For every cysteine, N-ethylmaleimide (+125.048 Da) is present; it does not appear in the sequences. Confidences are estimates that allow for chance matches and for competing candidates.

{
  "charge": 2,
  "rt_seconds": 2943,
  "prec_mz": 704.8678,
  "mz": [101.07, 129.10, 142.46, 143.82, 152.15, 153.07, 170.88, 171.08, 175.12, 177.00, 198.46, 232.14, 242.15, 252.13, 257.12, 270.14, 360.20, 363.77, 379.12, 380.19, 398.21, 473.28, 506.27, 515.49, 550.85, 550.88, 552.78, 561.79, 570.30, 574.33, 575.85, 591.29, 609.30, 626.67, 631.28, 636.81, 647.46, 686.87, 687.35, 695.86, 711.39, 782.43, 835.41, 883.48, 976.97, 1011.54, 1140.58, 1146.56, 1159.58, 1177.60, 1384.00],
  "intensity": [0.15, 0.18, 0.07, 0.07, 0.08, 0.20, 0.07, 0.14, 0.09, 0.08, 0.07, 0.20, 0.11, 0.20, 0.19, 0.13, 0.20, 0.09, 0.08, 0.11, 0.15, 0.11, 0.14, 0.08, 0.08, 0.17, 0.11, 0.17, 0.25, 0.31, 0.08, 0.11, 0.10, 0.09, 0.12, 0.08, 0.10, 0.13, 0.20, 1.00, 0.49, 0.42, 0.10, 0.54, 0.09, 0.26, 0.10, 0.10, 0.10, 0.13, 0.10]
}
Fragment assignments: [(175.12, "y1 +R"), (232.14, "y2 +G"), (360.20, "y3 +Q"), (473.28, "y4 +I"), (574.33, "y5 +T"), (711.39, "y6 +H"), (782.43, "y7 +A"), (883.48, "y8 +T"), (1011.54, "y9 +Q"), (506.27, "y9²⁺"), (570.30, "y10²⁺ +Q"), (171.08, "b2 +[+42.0106]-AG"), (270.14, "b3 +V"), (398.21, "b4 +Q"), (835.41, "b8"), (1177.60, "b11 +TIQ"), (561.79, "y10-NH3²⁺"), (153.07, "b2-H2O"), (252.13, "b3-H2O"), (380.19, "b4-H2O"), (609.30, "b6-H2O"), (1159.58, "b11-H2O"), (242.15, "a3"), (695.86, "precursor-H2O²⁺"), (257.12, "int QQ"), (101.07, "imm Q")]
Ranked matches:
* [+42.0106]-AGVQQTAHTIQGR [80%]
Observed mass: 1407.721 Da

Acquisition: Taxon: Drosophila melanogaster. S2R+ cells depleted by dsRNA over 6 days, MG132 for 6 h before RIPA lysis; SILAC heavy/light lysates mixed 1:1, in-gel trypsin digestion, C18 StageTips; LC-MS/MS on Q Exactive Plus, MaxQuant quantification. Proteolytic enzyme: trypsin. Instrument = Q Exactive Plus; fragmentation = HCD.